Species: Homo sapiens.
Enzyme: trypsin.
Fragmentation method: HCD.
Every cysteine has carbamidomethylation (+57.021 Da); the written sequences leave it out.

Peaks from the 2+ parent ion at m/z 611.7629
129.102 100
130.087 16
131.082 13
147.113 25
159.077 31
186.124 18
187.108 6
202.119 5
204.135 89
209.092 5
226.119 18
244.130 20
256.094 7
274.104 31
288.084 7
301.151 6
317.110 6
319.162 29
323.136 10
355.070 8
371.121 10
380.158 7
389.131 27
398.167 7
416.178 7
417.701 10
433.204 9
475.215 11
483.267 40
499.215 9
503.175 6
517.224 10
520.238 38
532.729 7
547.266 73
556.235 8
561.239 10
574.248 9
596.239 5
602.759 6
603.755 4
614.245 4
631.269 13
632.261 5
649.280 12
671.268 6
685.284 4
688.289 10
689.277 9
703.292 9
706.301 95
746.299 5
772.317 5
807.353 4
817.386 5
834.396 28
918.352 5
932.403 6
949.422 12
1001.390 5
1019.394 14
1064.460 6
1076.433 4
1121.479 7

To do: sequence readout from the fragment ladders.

Precursor m/z = 611.7629, charge = 2+, neutral mass = 1221.511 Da.

y ladder, starting at 19.018 for water plus a proton, read from the C-terminus:
y1 147.113: +128.095 = K
y2 204.135: +57.022 = G
y3 319.162: +115.027 = D
y4 433.204: +114.042 = N
y5 520.238: +87.034 = S
y6 649.280: +129.042 = E
y7 706.301: +57.021 = G
y8 834.396: +128.095 = K
y9 949.422: +115.026 = D
y10 1064.460: +115.038 = D
y11 1121.479: +57.019 = G
Taking the last y ion from MH+ leaves 101.04 = T

b series from the N-terminal end, starting value H+ (1.007):
b2 159.077: +158.070 = perhaps A + S, or G + T (order unknown)
b3 274.104: +115.027 = D
b4 389.131: +115.027 = D
b5 517.224: +128.093 = K
b6 574.248: +57.024 = G
b7 703.292: +129.044 = E
b? 1019.394: +316.102 = a stretch that the mass alone does not identify
The whole peptide (MH+ - H2O) lies 185.11 above the last b ion, matching perhaps G + K (order unknown)

This spectrum was matched to TGDDKGESNDGK, which has a computed mass of 1221.511 Da.

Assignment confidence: near certain
Assigned peaks: 147.113 = y1, 204.135 = y2, 319.162 = y3, 433.204 = y4, 520.238 = y5, 649.280 = y6, 706.301 = y7, 834.396 = y8, 417.701 = y8++, 949.422 = y9, 475.215 = y9++, 1064.460 = y10, 532.729 = y10++, 1121.479 = y11, 561.239 = y11++, 159.077 = b2, 274.104 = b3, 389.131 = b4, 517.224 = b5, 574.248 = b6, 703.292 = b7, 1019.394 = b10, 129.102 = y1-H2O, 130.087 = y1-NH3, 186.124 = y2-H2O, 187.108 = y2-NH3, 301.151 = y3-H2O, 416.178 = y4-NH3, 631.269 = y6-H2O, 688.289 = y7-H2O, 689.277 = y7-NH3, 932.403 = y9-NH3, 256.094 = b3-H2O, 371.121 = b4-H2O, 499.215 = b5-H2O, 556.235 = b6-H2O, 685.284 = b7-H2O, 772.317 = b8-H2O, 1001.390 = b10-H2O, 131.082 = a2, 602.759 = prec-H2O++, 244.130 = int. DK, 288.084 = int. GDD, 317.110 = int. SND